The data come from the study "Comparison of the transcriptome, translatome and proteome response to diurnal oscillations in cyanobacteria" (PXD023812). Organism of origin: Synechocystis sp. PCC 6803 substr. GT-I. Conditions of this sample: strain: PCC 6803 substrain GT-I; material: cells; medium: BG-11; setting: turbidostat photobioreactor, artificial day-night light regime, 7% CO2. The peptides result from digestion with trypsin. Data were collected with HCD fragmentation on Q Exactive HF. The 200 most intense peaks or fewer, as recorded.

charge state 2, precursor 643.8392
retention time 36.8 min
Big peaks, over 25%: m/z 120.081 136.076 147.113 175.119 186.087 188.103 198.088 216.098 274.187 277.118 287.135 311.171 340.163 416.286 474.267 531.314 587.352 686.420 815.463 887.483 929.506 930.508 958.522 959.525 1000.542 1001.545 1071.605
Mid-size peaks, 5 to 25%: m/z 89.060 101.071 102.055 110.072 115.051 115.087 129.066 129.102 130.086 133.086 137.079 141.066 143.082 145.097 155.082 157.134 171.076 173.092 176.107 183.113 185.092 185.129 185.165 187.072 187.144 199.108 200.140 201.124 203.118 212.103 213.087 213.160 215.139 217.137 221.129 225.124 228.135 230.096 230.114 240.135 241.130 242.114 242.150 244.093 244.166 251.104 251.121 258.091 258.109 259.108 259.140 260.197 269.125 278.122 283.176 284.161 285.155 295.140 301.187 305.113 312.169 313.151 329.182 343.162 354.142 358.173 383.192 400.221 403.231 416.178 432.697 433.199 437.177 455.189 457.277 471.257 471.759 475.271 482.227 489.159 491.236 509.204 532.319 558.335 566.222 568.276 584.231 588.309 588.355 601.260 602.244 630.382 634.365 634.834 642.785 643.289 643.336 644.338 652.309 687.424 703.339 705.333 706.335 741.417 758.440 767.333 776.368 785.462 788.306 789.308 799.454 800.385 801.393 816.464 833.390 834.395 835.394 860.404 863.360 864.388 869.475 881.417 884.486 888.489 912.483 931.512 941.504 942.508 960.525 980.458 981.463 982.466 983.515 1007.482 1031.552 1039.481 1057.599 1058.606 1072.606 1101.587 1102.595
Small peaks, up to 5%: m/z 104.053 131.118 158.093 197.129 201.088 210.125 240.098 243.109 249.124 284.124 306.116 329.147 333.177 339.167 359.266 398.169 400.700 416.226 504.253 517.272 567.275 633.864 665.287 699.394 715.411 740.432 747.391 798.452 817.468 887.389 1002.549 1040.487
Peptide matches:
1. GGATANEVLAEVR - 0.99
Modified residues: none; Elemental formula: C53H91N17O20; Calculated mass: 1285.6626 Da; Intensity explained: 33%; Backbone bonds with an ion: 11 of 12; From protein: Ribulose bisphosphate carboxylase small subunit (cbbS, P54206); Protein positions: 62-74; Taxon: Synechocystis sp.; Neutral mass: 1285.664 Da; Residues the ladder does not order: none
Assignments:
| m/z | ion |
|---|---|
| 175.119 | y1 |
| 274.187 | y2 |
| 403.231 | y3 |
| 474.267 | y4 |
| 587.352 | y5 |
| 686.420 | y6 |
| 815.463 | y7 |
| 929.506 | y8 |
| 1000.542 | y9 |
| 1101.587 | y10 |
| 115.051 | b2 |
| 186.087 | b3 |
| 287.135 | b4 |
| 358.173 | b5 |
| 601.260 | b7 |
| 912.483 | y8-NH3 |
| 983.515 | y9-NH3 |
| 269.125 | b4-H2O |
| 340.163 | b5-H2O |
| 455.189 | b6-NH3 |
| 584.231 | b7-NH3 |
| 158.093 | a3 |
| 259.140 | a4 |
| 634.834 | p-H2O(2+) |
| 212.103 | GAT-H2O internal |
| 230.114 | GAT internal |
| 343.162 | NEV internal |
| 416.178 | TANE internal |
| 102.055 | E immonium |
| 475.271 | y4 M+1 |
| 588.355 | y5 M+1 |
| 687.424 | y6 M+1 |
| 816.464 | y7 M+1 |
| 817.468 | y7 M+2 |
| 930.508 | y8 M+1 |
| 931.512 | y8 M+2 |
| 1001.545 | y9 M+1 |
| 1002.549 | y9 M+2 |
| 1102.595 | y10 M+1 |